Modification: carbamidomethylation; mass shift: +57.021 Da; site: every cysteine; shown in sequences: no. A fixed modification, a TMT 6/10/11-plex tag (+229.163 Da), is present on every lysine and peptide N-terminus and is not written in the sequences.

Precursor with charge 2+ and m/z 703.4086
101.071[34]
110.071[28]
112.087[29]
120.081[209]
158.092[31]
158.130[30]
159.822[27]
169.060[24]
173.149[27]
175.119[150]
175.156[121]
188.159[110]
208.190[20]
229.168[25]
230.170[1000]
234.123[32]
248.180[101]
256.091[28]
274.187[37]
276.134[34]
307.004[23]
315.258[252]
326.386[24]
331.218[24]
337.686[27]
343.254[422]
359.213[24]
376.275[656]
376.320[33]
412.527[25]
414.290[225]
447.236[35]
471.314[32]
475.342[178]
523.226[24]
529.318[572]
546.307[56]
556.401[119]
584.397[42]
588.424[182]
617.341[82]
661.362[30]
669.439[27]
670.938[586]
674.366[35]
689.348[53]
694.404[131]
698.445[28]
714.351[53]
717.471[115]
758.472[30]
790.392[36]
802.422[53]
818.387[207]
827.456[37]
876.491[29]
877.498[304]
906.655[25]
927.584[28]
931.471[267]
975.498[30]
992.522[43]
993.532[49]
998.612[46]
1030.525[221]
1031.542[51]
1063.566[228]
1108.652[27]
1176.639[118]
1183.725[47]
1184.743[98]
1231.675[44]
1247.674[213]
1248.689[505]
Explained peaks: y1 (376.275); y2 (475.342); y3 (588.424); y4 (717.471); y5 (877.498); y6 (992.522); y7 (1063.566); b1 (343.254); b2 (414.290); b3 (529.318); b4 (689.348); b5 (818.387); b6 (931.471); y6-NH3 (975.498); a1 (315.258); a5 (790.392); parent-H2O^2 (694.404); cleaved tag (230.170); y6 isotope (993.532)
Top hit: LADCELVK - almost certain, 99%
Molecular formula: C56[13C]8H110N12[15N]2O18S | Monoisotopic mass: 1404.8052 Da | Precursor error: -1.8 ppm | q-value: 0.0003 | Measured neutral mass: 1404.803 Da | Order not fixed by the main ion series: none

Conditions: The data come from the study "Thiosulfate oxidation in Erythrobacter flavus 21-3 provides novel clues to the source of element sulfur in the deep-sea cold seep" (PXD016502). The biological source of the sample is Qipengyuania flava. Conditions of this sample: strain: 21-3; genome: CP032228; material: cells; genotype: wild type; medium: 2216E marine broth in artificial seawater. Digestion of the proteins employed trypsin. Instrument: Q Exactive Plus (fragmentation by HCD).